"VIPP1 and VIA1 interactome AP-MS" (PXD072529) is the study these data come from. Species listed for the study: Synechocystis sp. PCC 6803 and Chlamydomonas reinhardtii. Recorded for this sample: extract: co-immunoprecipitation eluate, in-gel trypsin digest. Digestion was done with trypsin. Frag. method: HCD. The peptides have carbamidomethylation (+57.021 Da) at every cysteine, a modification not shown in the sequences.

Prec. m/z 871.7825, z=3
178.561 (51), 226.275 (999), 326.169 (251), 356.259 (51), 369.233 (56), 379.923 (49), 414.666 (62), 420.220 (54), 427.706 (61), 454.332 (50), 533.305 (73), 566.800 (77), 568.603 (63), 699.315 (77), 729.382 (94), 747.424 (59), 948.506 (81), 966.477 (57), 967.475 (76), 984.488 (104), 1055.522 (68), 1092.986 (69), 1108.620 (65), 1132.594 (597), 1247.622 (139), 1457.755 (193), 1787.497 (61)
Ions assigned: 326.169: int(PLD), 420.220: y4, 533.305: y5, 566.800: y11++, 699.315: b6, 729.382: y14++, 747.424: y7, 948.506: y9, 966.477: b9-H2O, 967.475: b9-NH3, 984.488: b9, 1055.522: b10, 1132.594: y11, 1247.622: y12, 1457.755: y14
Leading candidate: GHTNW(kyn)VTAIATPLDPSSNTLLSASR - 0.35
Measured neutral mass: 2612.326 Da